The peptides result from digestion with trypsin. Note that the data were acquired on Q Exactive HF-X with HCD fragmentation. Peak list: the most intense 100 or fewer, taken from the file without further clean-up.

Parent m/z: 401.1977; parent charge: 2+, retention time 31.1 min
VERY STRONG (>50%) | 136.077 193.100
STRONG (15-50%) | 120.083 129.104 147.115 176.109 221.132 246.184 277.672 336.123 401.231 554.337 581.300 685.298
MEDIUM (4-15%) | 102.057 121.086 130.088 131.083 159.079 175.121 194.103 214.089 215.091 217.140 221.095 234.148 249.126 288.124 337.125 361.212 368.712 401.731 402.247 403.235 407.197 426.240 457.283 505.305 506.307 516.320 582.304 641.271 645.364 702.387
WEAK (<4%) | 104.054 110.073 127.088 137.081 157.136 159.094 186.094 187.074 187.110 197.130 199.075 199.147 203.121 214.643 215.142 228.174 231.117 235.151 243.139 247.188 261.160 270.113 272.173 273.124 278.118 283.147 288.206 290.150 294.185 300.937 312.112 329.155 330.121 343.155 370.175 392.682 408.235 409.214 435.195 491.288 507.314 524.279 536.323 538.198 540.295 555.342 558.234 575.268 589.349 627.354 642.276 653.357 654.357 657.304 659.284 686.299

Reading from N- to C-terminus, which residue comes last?
Residue: lysine (K).

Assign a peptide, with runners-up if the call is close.
GYGYDVK (98%)

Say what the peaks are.
  193.100 a(2)
  136.077 Y immonium
  581.300 y(5)
  336.123 internal-GYD
  246.184 y(2)
  147.115 y(1)
  129.104 y(1)-H2O
  221.095 b(2)
  582.304 y(5) iso1
  130.088 y(1)-NH3
  194.103 a(2) iso1
  361.212 y(3)
  337.125 internal-GYD iso1
  137.081 Y immonium iso1
  524.279 y(4)
  435.195 internal-GYDV
  228.174 y(2)-H2O
  392.682 precursor-NH3^2+
  247.188 y(2) iso1
  538.198 b(5)-H2O
  278.118 b(3)